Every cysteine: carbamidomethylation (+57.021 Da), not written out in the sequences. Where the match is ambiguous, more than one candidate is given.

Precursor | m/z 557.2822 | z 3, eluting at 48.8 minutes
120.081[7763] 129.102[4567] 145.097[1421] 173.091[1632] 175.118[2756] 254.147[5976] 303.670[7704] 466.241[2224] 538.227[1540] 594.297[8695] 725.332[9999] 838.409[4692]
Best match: ATVVFADQLMQSGFR
Probability correct: 90%
Mods: none
Elemental formula: C74H116N20O22S
Theoretical neutral mass: 1668.8294 Da
Precursor mass error: -2.8 ppm
Intensity explained: 77%
Precursor neutral mass: 1668.825 Da
Residues the ladder does not order: A1-T2, V3-Q8, S12-F14
Fragment assignments: 725.332 y6, 594.297 y5, 120.081 imm. F, 254.147 b3-18, 838.409 y7, 175.118 y1, 466.241 y4, 173.091 b2, 145.097 a2

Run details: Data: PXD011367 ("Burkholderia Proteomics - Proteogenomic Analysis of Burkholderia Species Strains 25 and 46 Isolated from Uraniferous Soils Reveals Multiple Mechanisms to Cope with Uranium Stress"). Sampled organism(s): Burkholderia sp. H5.7(2011). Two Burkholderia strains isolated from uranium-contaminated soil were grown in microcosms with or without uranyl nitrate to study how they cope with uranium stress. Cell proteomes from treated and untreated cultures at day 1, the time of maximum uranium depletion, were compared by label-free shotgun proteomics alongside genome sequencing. Sample details: strain: SRS-46; genome: SAMN08567954; material: cells; treatment: uranyl nitrate; dose: 1000 µM uranium; time: 1 day; medium: 4 M medium with 0.04% yeast extract. For digestion, trypsin was used. Mass spectrometer: Q Exactive.